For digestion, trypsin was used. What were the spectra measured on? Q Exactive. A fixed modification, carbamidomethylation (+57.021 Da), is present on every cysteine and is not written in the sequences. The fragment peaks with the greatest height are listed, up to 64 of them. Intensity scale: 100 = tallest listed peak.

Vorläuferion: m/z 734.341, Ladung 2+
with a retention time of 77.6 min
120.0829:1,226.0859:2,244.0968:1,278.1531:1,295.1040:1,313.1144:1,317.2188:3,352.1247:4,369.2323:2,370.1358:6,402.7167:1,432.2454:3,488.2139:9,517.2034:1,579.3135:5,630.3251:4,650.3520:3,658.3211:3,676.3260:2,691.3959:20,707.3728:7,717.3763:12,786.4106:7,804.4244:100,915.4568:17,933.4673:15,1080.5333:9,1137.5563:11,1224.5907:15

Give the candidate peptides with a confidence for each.
ENSGFEPGAFDGLK, probability 0.99

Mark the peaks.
{"120.08": "F immonium", "313.11": "b3-H2O", "317.22": "y3", "370.14": "b4-H2O", "402.72": "y8++", "432.25": "y4", "488.21": "int. PGAFD", "517.20": "b5-H2O", "579.31": "y5", "650.35": "y6", "707.37": "y7", "786.41": "y8-H2O", "804.42": "y8", "915.46": "y9-H2O", "933.47": "y9", "1080.53": "y10", "1137.56": "y11", "1224.59": "y12"}

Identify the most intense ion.
m/z 804.4244 represents y8, namely the last 8 residues (PGAFDGLK), charge 1+.